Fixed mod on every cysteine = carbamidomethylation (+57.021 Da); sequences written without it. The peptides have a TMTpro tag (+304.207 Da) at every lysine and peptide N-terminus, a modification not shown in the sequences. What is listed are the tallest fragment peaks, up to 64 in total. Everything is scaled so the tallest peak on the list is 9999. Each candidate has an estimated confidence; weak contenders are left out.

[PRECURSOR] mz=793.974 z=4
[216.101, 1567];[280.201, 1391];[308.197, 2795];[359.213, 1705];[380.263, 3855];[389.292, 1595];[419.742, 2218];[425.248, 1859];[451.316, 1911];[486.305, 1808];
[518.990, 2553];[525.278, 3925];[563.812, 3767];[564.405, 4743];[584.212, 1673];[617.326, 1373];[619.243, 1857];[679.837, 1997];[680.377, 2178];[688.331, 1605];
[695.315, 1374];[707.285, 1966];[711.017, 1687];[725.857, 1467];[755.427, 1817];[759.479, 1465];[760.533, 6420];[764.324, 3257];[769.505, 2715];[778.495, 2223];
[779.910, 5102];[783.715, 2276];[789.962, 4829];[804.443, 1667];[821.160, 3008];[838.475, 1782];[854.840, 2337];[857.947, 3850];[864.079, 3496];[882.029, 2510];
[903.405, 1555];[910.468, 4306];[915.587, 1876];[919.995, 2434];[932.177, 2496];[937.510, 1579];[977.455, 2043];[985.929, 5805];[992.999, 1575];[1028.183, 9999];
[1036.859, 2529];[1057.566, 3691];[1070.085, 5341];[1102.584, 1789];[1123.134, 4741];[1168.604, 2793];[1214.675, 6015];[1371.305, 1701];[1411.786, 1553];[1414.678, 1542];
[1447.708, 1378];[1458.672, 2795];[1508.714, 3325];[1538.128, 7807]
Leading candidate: YR[+0.9840]NVLNSQNLQPPIIPLFPVIK - 0.45 or YRN[+0.9840]VLNSQNLQPPIIPLFPVIK - 0.10 or other - 0.45
Localization is not certain.
Precursor neutral mass: 3171.867 Da
Labelled peaks for the first candidate: 419.742 is b4++, 451.316 is y1, 564.405 is y2, 760.533 is y4, 769.505 is y11++, 838.475 is b4

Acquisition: organism=Homo sapiens. Sample conditions: run type: fraction series; material: spinal cord tissue; extract: high-pH reversed-phase peptide fraction; fraction: 57. Protease for the digest: trypsin. The spectra come from Orbitrap Astral, and fragmentation was by HCD.